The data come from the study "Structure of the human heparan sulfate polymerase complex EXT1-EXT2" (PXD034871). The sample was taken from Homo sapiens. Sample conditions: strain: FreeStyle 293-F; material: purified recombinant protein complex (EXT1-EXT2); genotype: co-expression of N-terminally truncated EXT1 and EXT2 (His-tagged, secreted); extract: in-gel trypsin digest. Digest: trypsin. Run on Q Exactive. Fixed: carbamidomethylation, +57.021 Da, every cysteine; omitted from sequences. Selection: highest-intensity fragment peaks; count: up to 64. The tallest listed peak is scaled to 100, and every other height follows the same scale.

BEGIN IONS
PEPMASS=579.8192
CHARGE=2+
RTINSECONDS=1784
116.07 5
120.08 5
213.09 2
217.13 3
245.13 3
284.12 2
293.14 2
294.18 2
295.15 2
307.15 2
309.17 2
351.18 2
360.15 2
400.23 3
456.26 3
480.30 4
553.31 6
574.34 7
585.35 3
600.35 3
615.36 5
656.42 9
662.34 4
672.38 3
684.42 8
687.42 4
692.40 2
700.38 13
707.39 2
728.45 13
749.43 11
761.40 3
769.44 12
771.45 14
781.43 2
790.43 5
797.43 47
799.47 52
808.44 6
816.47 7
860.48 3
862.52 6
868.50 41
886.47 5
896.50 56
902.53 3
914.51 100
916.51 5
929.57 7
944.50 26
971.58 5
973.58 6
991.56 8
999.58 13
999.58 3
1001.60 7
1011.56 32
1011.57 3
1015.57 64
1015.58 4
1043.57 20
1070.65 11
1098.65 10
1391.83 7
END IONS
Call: FPDALRPFVP - very high
Modified residues: none; Molecular formula: C57H83N13O13; Calculated monoisotopic mass: 1157.6233 Da; Precursor error: +0.4 ppm; Bonds covered: 9 of 9; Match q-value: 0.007; Protein: Exostosin-1 (EXT1, Q16394); Position in protein: 58-67; Measured neutral mass: 1157.624 Da; Specificity: one end was not made by the enzyme; Order taken from the database: none
Fragment matches: {"y1": 116.07, "y5": 615.36, "y6": 728.45, "y8": 914.51, "y9": 1011.56, "b2": 245.13, "b3": 360.15, "b6": 700.38, "b7": 797.43, "b8": 944.50, "b9": 1043.57, "y8-H2O": 896.50, "a2": 217.13, "a6": 672.38, "a7": 769.44, "a8": 916.51, "a9": 1015.57, "internal PD": 213.09, "internal PDA": 284.12, "internal DALR": 456.26, "internal PDALR": 553.31, "immonium F": 120.08}